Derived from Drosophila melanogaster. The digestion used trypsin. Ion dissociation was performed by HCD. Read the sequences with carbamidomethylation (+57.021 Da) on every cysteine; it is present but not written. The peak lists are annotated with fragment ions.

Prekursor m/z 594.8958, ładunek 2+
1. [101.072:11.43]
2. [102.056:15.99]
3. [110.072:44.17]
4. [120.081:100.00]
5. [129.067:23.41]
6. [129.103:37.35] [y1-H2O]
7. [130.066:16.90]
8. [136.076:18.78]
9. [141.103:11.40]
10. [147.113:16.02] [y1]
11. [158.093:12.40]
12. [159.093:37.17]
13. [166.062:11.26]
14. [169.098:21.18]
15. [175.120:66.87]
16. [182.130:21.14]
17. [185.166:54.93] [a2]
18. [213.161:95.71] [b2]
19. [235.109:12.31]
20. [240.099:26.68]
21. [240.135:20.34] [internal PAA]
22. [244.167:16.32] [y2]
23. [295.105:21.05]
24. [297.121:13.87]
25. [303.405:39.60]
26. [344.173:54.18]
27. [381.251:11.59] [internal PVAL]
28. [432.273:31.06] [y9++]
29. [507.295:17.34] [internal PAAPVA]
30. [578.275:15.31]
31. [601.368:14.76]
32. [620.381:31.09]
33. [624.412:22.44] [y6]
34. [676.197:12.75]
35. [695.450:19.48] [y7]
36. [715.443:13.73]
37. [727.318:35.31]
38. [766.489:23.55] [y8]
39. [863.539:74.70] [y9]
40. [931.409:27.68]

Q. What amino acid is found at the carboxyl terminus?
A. That is lysine (K).

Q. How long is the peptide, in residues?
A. 12 amino acid residues.

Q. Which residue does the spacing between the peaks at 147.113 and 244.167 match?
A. Gap 97.054: proline (P), residue mass 97.053.

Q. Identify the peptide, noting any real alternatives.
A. VLLPAAPVALPK
Estimated confidence: 0.90

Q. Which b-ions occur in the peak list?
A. b2.